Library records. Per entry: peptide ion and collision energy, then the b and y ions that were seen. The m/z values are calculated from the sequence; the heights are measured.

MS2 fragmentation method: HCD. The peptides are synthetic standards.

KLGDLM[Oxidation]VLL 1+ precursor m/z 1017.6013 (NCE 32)
242.186 [0.07] <b2>
299.208 [0.08] <b3>
414.235 [0.74] <b4>
527.319 [0.67] <b5>
674.354 [0.50] <b6>
773.423 [1.00] <b7>
886.507 [1.00] <b8>
889.506 [0.05] <y8>

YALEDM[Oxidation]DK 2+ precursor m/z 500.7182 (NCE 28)
147.113 [0.03] <y1>
235.108 [0.57] <b2>
262.140 [0.03] <y2>
348.192 [0.04] <b3>
383.668 [0.11] <y6++>
409.175 [0.08] <y3>
524.202 [0.22] <y4>
653.245 [0.42] <y5>
766.329 [1.00] <y6>
837.366 [0.43] <y7>

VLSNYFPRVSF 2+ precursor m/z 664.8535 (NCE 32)
166.086 [0.07] <y1>
213.160 [0.30] <b2>
253.118 [0.04] <y2>
300.192 [0.05] <b3>
414.235 [0.02] <b4>
508.288 [0.05] <y4>
577.298 [0.03] <b5>
605.341 [0.76] <y5>
752.409 [0.54] <y6>
915.472 [0.32] <y7>
977.520 [0.02] <b8>
1029.515 [0.24] <y8>
1116.547 [1.00] <y9>
1229.631 [0.07] <y10>

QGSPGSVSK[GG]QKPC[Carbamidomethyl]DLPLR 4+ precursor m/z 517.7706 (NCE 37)
175.119 [0.32] <y1>
186.087 [0.06] <b2>
193.132 [0.10] <y3++>
273.119 [0.06] <b3>
288.203 [0.06] <y2>
385.256 [0.66] <y3>
387.202 [0.02] <y6++>
427.194 [0.02] <b5>
435.729 [0.24] <y7++>
498.340 [0.48] <y4>
499.776 [0.16] <y8++>
514.226 [0.05] <b6>
563.805 [0.07] <y9++>
599.321 [0.11] <y15+++>
684.874 [0.10] <y10++>
728.390 [0.27] <y11++>
773.397 [0.14] <y6>
777.925 [0.03] <y12++>
821.441 [0.09] <y13++>
849.951 [0.12] <y14++>
870.450 [1.00] <y7>
898.478 [0.03] <y15++>
998.545 [0.15] <y8>
1126.604 [0.11] <y9>

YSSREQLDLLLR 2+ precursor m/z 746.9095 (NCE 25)
175.119 [0.31] <y1>
251.103 [0.03] <b2>
288.203 [0.04] <y2>
401.287 [0.04] <y3>
490.228 [0.02] <b8++>
494.236 [0.06] <b4>
514.371 [1.00] <y4>
546.770 [0.04] <b9++>
603.312 [0.04] <b10++>
621.862 [0.02] <y10++>
623.278 [0.04] <b5>
629.398 [0.05] <y5>
659.854 [0.02] <b11++>
742.482 [0.03] <y6>
864.421 [0.01] <b7>
870.541 [0.07] <y7>
979.448 [0.75] <b8>
999.583 [0.06] <y8>
1092.532 [0.07] <b9>
1205.616 [0.08] <b10>
1318.700 [0.14] <b11>

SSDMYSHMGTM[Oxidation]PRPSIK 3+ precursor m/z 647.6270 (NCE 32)
147.113 [0.41] <y1>
175.071 [0.36] <b2>
260.197 [0.05] <y2>
290.098 [1.00] <b3>
421.139 [0.14] <b4>
444.282 [0.05] <y4>
501.774 [0.09] <y9++>
567.294 [0.32] <y10++>
635.823 [0.50] <y11++>
679.339 [0.95] <y12++>
697.436 [0.32] <y6>
760.871 [0.77] <y13++>
826.391 [0.36] <y14++>
883.905 [0.95] <y15++>
897.884 [0.18] <b16++>
927.421 [0.18] <y16++>
1002.540 [0.18] <y9>
1133.581 [0.23] <y10>